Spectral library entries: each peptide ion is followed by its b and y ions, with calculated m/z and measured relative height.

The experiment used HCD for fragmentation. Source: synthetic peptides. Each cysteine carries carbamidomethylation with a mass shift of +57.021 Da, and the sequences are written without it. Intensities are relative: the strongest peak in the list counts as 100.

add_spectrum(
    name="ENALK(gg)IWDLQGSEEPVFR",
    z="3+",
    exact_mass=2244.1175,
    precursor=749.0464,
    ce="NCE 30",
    ions={175.1190: (10, "y1"), 244.0928: (15, "b2"), 259.6579: (5, "y4 2+"), 315.1299: (21, "b3"), 322.1874: (7, "y2"), 421.2558: (2, "y3"), 428.2140: (4, "b4"), 518.3085: (50, "y4"), 524.7565: (4, "y9 2+"), 647.3511: (22, "y5"), 670.3519: (7, "b5"), 776.3937: (18, "y6"), 783.4359: (7, "b6"), 863.4258: (22, "y7"), 864.4154: (9, "b14 2+"), 909.4626: (7, "y14 2+"), 920.4472: (100, "y8"), 966.0047: (4, "y15 2+"), 1001.5233: (3, "y16 2+"), 1048.5059: (26, "y9"), 1084.5422: (6, "b8"), 1161.5898: (8, "y10"), 1197.6262: (2, "b9"), 1276.6168: (7, "y11"), 1462.6962: (7, "y12"), 1575.7802: (3, "y13")}
)

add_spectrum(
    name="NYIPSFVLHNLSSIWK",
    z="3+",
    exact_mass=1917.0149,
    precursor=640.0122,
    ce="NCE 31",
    ions={147.1128: (8, "y1"), 278.1135: (43, "b2"), 333.1921: (16, "y2"), 391.1976: (33, "b3"), 446.2762: (2, "y3"), 492.7667: (4, "y8 2+"), 533.3082: (4, "y4"), 549.3087: (2, "y9 2+"), 598.8430: (3, "y10 2+"), 620.3402: (5, "y5"), 672.3771: (8, "y11 2+"), 715.8932: (10, "y12 2+"), 733.4243: (4, "y6"), 764.4196: (100, "y13 2+"), 820.9616: (22, "y14 2+"), 847.4672: (11, "y7"), 984.5261: (19, "y8"), 1097.6102: (13, "y9"), 1196.6786: (7, "y10"), 1343.7471: (2, "y11"), 1430.7791: (2, "y12")}
)

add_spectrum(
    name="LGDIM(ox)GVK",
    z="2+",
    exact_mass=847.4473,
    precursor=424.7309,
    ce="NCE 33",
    ions={147.1128: (51, "y1"), 171.1128: (18, "b2"), 246.1812: (8, "y2"), 286.1397: (21, "b3"), 303.2027: (25, "y3"), 450.2381: (25, "y4"), 563.3221: (30, "y5"), 678.3491: (22, "y6"), 735.3705: (100, "y7")}
)

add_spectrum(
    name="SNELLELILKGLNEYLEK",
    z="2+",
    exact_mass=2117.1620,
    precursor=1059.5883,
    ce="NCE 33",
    ions={147.1128: (40, "y1"), 202.0822: (20, "b2"), 276.1554: (23, "y2"), 331.1248: (63, "b3"), 444.2089: (77, "b4"), 557.2930: (23, "b5"), 686.3356: (51, "b6"), 795.3883: (16, "y6"), 799.4196: (63, "b7"), 912.5037: (35, "b8"), 965.4938: (100, "y8"), 1093.5887: (52, "y9"), 1206.6729: (73, "y10"), 1319.7570: (56, "y11"), 1432.8409: (45, "y12"), 1561.8835: (37, "y13")}
)

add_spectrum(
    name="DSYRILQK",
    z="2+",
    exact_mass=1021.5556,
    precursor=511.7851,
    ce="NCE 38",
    ions={147.1128: (50, "y1"), 203.0663: (9, "b2"), 261.6190: (7, "b4 2+"), 275.1714: (8, "y2"), 318.1610: (3, "b5 2+"), 388.2554: (5, "y3"), 410.7556: (2, "y6 2+"), 454.2716: (8, "y7 2+"), 501.3395: (2, "y4"), 522.2307: (100, "b4"), 635.3148: (72, "b5"), 657.4406: (7, "y5"), 748.3988: (78, "b6"), 820.5040: (15, "y6"), 876.4574: (33, "b7"), 907.5359: (3, "y7")}
)

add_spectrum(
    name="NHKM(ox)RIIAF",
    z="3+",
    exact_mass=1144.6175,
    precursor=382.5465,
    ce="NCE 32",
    ions={166.0863: (100, "y1"), 237.1234: (12, "y2"), 252.1091: (39, "b2"), 342.1739: (36, "b5 2+"), 380.2041: (1, "b3"), 398.7160: (32, "b6 2+"), 455.2580: (22, "b7 2+"), 490.7766: (10, "b8 2+"), 516.2946: (1, "y8 2+"), 683.3406: (2, "b5"), 796.4247: (2, "b6")}
)

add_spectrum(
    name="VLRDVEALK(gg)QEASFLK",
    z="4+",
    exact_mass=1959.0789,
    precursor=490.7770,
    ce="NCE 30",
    ions={147.1128: (60, "y1"), 213.1598: (10, "b2"), 242.6475: (41, "b4 2+"), 247.6523: (5, "y4 2+"), 260.1969: (38, "y2"), 283.1708: (3, "y5 2+"), 292.1818: (10, "b5 2+"), 356.7030: (29, "b6 2+"), 369.2609: (4, "b3"), 380.2242: (5, "b9 3+"), 392.2216: (15, "b7 2+"), 407.2653: (30, "y3"), 411.7214: (7, "y7 2+"), 448.7636: (4, "b8 2+"), 459.9173: (2, "y11 3+"), 484.2878: (76, "b4"), 494.2973: (96, "y4"), 532.7904: (90, "y8 2+"), 565.3344: (90, "y5"), 569.8326: (6, "b9 2+"), 583.3562: (100, "b5"), 589.3324: (50, "y9 2+"), 621.0108: (38, "y15 3+"), 624.8510: (43, "y10 2+"), 633.8619: (4, "b10 2+"), 689.3723: (10, "y11 2+"), 694.3770: (85, "y6"), 698.3832: (5, "b11 2+"), 712.3988: (72, "b6"), 777.4177: (3, "b13 2+"), 783.4359: (70, "b7"), 822.4356: (74, "y7"), 896.5200: (32, "b8"), 1064.5735: (20, "y8")}
)